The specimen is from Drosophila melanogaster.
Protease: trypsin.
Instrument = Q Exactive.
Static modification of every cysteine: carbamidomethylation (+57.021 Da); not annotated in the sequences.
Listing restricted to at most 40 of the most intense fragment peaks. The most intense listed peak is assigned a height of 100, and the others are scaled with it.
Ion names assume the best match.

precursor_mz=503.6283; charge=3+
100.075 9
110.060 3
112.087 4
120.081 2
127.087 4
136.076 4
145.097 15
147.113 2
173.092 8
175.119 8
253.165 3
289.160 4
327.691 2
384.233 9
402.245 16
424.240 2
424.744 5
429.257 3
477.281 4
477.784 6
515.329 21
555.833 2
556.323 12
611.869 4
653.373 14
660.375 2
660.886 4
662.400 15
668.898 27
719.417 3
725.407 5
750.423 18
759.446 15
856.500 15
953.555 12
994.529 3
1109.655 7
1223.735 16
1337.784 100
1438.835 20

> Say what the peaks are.
668.898 y11++; 515.329 y4; 750.423 b7; 402.245 y3; 662.400 y5; 145.097 a2; 759.446 y6; 856.500 y7; 653.373 b6; 953.555 y8; 556.323 b5; 384.233 y3-H2O; 175.119 y1; 173.092 b2; 1109.655 y9; 611.869 y10++; 112.087 imm(R-NH3); 477.281 y8++; 289.160 y2; 994.529 b9; 719.417 y12++; 660.375 y11-NH3++; 120.081 imm(F); 424.240 b8++

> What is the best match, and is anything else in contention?
ATNLRPPPFLLNR
Estimated confidence: 99%

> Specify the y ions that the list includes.
y1, y2, y3, y4, y5, y6, y7, y8, y9, y10, y11 and y12.